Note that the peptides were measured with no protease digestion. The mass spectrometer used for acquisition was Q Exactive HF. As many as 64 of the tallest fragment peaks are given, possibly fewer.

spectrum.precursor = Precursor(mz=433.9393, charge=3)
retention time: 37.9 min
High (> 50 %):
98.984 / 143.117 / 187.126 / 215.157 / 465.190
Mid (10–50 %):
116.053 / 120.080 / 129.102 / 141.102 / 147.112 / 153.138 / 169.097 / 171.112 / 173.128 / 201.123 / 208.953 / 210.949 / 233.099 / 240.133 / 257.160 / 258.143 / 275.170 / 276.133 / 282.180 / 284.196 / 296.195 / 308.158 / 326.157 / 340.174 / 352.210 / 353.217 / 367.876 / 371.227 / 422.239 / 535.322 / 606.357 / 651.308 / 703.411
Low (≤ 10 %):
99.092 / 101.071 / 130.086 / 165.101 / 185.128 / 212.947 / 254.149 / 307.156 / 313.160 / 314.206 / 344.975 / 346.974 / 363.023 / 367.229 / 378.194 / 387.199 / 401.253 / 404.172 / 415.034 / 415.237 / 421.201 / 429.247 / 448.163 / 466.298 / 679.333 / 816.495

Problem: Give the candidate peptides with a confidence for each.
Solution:
  AVLSILPAIFQK - 0.99

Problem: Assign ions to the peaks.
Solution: imm(Q) 101.07, imm(F) 120.08, y1-18 129.10, y1-17 130.09, a2 143.12, y1 147.11, b2 171.11, y2-18 257.16, y2-17 258.14, y2 275.17, int. LPA 282.18, b3 284.20, int. LSI-18 296.20, int. LSI 314.21, y6^2 352.21, b4-18 353.22, b4 371.23, y3 422.24, int. PAIF 429.25, b5-18 466.30, y4 535.32, y5 606.36, y6 703.41, y7 816.50

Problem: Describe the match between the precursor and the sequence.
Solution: m/z calculated: 433.9393. Resulting error: -0.1 ppm.